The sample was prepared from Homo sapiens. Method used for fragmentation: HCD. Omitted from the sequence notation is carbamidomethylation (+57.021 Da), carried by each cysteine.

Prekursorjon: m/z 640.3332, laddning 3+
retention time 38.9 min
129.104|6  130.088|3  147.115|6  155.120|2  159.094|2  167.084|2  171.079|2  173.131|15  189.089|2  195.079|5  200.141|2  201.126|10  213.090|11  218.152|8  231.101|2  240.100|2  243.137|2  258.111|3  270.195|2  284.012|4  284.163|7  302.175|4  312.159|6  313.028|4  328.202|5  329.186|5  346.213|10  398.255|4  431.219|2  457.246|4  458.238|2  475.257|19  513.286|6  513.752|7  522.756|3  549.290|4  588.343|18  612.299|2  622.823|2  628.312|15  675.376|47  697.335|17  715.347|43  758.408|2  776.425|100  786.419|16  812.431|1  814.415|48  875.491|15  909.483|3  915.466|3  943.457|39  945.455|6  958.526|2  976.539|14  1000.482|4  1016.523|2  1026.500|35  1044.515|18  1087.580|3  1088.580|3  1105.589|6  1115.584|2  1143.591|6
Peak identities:
y1 147.115
y2 218.152
y3 346.213
y4 475.257
y5 588.343
y6 675.376
y7 776.425
y8 875.491
y9 976.539
y10 1105.589
b2 270.195
b3 398.255
b4 513.286
b5 628.312
b6 715.347
b7 814.415
b8 943.457
b9 1044.515
b9++ 522.756
b11++ 622.823
y1-H2O 129.104
y1-NH3 130.088
y2-H2O 200.141
y2-NH3 201.126
y3-H2O 328.202
y3-NH3 329.186
y4-H2O 457.246
y7-H2O 758.408
y9-H2O 958.526
y10-H2O 1087.580
b6-H2O 697.335
b9-H2O 1026.500
b9-H2O++ 513.752
a7 786.419
a8 915.466
int(TS-H2O) 171.079
int(TS) 189.089
int(ET-H2O) 213.090
int(ET) 231.101
int(EQ-H2O) 240.100
int(IE) 243.137
int(EQ) 258.111
int(TVT-H2O) 284.163
int(TVT) 302.175
int(ETVT) 431.219
y10-H2O isotope 1088.580
Leading candidate: RLQDDSVETVTSIEQAK (99%)
Chemical formula: C79H135N23O32 | Precursor mass error: +7.0 ppm | Explained intensity: 89% | Backbone bonds with an ion: 15 of 16 | Species: Homo sapiens | Measured neutral mass: 1917.978 Da | Stretches of unproven order: R1-L2